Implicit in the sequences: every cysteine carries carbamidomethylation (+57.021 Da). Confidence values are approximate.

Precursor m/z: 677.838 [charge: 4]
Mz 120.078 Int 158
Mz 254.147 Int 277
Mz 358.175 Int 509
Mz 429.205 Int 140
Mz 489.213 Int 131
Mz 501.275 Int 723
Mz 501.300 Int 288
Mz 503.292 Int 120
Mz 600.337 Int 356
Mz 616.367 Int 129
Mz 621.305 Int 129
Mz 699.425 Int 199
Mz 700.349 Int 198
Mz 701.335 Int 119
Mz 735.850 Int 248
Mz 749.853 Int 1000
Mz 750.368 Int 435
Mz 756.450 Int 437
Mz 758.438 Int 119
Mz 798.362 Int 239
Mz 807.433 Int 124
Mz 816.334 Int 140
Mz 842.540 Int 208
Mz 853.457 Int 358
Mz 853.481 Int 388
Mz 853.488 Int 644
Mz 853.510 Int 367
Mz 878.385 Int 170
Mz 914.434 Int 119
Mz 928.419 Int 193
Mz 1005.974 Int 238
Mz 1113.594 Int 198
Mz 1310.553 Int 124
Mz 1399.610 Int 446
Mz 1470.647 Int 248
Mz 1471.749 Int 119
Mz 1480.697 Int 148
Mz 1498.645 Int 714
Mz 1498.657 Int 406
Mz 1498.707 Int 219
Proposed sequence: RPFDTDDIHSTNVPPYPGVVPTQR (prob. 0.90)
Formula: C120H182N34O38; Monoisotopic mass: 2707.3354 Da; Intensity explained: 50%; Bond coverage: 9 of 23; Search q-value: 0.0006; Stretches of unproven order: R1-T11, P15-Y16, P21-R24
Assigned peaks: 254.15 (int. PGV), 358.18 (int. PPY), 429.21 (b11+++), 501.28 (y4), 600.34 (y5), 699.43 (y6), 749.85 (b13++), 756.45 (y7), 798.36 (b14++), 853.49 (y8), 928.42 (b16++), 1113.59 (y10), 1399.61 (b12), 1480.70 (b13-H2O), 1498.71 (b13)

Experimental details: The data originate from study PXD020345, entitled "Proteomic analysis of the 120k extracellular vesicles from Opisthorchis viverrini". organism=Opisthorchis viverrini. The study characterises the proteome of purified 120k extracellular vesicles secreted by adult Opisthorchis viverrini liver flukes. The vesicles were split by sequential extraction into surface peptides released by trypsin shaving, intravesicular cargo proteins and membrane proteins. Cargo and membrane proteins were each run on a gel and cut into five slices. Vesicles from adult fluke culture medium purified by ultracentrifugation and an iodixanol gradient; trypsin shaving, sonication cargo release, Triton/SDS membrane solubilisation; in-gel digestion (5 slices); Eksigent nanoLC C18, TripleTOF 6600, positive mode, information-dependent acquisition. Conditions of this sample: material: 120k extracellular vesicles from adult worm excretory/secretory products; medium: RPMI 1640 with 1% glucose; extract: intravesicular cargo proteins (sonication release); fraction: gel slice 4. For digestion, trypsin was used. Tandem mass spectra were obtained on TripleTOF 6600.